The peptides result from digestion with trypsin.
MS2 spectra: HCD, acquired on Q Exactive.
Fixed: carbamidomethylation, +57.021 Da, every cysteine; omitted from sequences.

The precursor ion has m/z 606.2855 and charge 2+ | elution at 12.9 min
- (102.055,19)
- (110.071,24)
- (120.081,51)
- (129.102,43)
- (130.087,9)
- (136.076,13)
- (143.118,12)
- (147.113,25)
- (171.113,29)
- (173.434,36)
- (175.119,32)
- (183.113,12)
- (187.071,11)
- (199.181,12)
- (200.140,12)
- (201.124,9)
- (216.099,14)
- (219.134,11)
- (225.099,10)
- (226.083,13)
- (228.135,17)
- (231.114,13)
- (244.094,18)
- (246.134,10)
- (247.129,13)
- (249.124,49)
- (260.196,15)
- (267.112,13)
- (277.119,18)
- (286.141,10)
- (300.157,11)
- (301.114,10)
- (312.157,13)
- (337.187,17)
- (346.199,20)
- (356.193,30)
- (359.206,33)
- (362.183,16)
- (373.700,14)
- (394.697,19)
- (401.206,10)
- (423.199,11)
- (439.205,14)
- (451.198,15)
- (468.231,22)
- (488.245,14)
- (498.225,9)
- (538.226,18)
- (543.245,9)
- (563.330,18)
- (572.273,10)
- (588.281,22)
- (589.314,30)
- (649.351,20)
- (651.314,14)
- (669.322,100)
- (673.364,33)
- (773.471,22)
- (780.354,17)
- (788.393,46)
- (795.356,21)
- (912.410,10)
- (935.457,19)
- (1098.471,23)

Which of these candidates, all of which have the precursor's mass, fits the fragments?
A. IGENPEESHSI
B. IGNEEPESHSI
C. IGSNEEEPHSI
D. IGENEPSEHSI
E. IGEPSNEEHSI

The answer is D. b and y ions that find a matching peak: 7 for A, 7 for B, 4 for C, 9 for D and 6 for E.

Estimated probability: 99%
Peak identities:
  102.055 E immonium
  110.071 H immonium
  143.118 a2+
  171.113 b2+
  201.124 y2-H2O+
  219.134 y2+
  300.157 b3+
  301.114 int. GEN
  356.193 y3+
  451.198 int. PSEH
  538.226 int. PSEHS
  543.245 b5+
  572.273 y5+
  651.314 y6-H2O+
  669.322 y6+
  780.354 y7-H2O+
  912.410 y8+
  1098.471 y10+